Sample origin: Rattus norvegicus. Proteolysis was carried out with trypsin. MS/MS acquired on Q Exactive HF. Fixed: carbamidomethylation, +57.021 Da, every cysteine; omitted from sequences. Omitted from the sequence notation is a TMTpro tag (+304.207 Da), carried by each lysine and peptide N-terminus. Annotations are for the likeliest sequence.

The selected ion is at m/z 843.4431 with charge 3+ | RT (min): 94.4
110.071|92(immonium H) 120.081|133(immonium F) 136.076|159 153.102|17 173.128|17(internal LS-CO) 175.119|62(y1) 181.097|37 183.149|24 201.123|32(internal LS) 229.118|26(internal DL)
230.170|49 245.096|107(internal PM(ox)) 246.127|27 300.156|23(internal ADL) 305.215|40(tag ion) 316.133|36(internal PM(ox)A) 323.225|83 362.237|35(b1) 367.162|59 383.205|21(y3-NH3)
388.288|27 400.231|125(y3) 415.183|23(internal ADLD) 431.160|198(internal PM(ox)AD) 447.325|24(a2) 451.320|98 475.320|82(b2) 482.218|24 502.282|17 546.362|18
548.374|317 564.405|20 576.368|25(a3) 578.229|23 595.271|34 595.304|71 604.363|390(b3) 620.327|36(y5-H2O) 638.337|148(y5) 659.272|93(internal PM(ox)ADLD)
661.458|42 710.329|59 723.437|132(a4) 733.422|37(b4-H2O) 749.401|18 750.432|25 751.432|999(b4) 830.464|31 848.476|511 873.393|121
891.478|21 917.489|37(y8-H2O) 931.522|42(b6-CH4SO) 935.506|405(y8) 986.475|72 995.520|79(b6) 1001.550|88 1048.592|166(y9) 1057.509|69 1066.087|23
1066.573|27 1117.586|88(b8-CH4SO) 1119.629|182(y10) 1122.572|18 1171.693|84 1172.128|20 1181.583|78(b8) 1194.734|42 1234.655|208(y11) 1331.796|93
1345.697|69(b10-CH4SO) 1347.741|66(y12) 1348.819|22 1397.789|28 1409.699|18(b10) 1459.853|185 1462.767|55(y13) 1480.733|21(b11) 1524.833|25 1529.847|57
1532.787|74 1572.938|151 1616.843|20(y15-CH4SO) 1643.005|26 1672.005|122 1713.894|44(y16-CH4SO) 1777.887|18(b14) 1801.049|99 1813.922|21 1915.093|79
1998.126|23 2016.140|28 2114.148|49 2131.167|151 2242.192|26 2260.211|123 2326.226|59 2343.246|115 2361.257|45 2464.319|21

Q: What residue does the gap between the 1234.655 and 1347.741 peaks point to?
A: Gap of 113.086 observed, consistent with residue mass 113.084 for leucine or isoleucine (L/I).

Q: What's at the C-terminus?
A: R (arginine).

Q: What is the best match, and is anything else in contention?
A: GIEFPM(ox)ADLDALSPIHTPQR
Reliability: firm, 99%

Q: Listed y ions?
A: y1, y3, y5, y8, y9, y10, y11, y12 and y13.

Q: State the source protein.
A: Target of myb1 like 2 membrane trafficking protein (Tom1l2, A0A8I5ZP70), residues 148 to 167.

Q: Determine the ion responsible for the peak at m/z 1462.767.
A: That peak, m/z 1462.767, is y13: the last 13 residues (DLDALSPIHTPQR), charge 1+.

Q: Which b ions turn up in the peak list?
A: b1, b2, b3, b4, b6, b8, b10, b11 and b14.